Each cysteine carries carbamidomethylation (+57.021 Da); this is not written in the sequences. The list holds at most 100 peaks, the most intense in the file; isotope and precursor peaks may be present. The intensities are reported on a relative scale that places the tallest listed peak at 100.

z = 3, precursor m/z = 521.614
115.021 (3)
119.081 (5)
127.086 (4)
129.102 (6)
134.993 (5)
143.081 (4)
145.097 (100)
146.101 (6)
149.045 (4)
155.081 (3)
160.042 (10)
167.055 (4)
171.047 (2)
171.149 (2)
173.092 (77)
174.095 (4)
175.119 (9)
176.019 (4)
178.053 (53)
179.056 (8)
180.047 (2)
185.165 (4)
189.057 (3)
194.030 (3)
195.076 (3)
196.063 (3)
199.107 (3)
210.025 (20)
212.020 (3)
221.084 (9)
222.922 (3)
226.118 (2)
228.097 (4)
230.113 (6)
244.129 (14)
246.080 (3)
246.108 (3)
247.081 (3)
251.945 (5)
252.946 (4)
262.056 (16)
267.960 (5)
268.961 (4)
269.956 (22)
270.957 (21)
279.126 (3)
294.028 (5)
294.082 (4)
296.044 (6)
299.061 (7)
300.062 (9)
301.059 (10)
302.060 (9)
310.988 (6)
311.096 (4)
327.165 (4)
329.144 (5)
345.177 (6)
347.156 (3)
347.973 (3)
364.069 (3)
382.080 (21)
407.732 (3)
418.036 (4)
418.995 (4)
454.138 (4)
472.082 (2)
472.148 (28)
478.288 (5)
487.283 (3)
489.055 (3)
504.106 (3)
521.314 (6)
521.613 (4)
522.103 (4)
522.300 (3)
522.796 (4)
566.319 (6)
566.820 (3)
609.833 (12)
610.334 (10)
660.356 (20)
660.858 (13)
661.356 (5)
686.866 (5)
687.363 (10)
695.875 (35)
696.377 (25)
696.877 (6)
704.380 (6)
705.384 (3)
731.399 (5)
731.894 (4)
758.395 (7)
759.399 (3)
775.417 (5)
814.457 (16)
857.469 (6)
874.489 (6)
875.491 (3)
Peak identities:
ion	m/z
y1 +R	175.119
y3 +RF	478.288
y5 +PE	704.380
y6 +A	775.417
y7 +V	874.489
y8 2+ +V	487.283
y10 2+ +SA	566.319
y11 2+ +S	609.833
y12 2+ +T	660.356
y13 2+ +A	695.875
y14 2+ +A	731.399
b2 +TA	173.092
b3 +A	244.129
b4 +T	345.177
y5-NH3	687.363
y6-NH3	758.395
y7-NH3	857.469
y13-H2O 2+	686.866
b2-H2O	155.081
b3-H2O	226.118
b4-H2O	327.165
a2	145.097
prec 3+	521.613
internal AA	143.081
internal SSA-H2O	228.097
internal SSA	246.108
internal ATSS	347.156
a2 isotope	146.101
b2 isotope	174.095
y10 2+ isotope	566.820
y11 2+ isotope	610.334
y12 2+ isotope	660.858
y12 2+ 2nd isotope	661.356
y13 2+ isotope	696.377
y13 2+ 2nd isotope	696.877
y5 isotope	705.384
y14 2+ isotope	731.894
y6-NH3 isotope	759.399
y7 isotope	875.491
Match: TAATSSAVVAPERFR - confident, 99%
Matched intensity: 51%
Backbone bonds with an ion: 11 of 14
From protein: Large ribosomal subunit protein uL15c (RPL15, P25873)
Protein positions: 68-82
Measured neutral mass: 1561.820 Da

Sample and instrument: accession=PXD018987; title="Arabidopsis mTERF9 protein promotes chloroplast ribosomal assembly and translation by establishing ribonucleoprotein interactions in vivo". The analysed material came from Arabidopsis thaliana. Proteins were cut into peptides with trypsin. The instrument used was Q Exactive.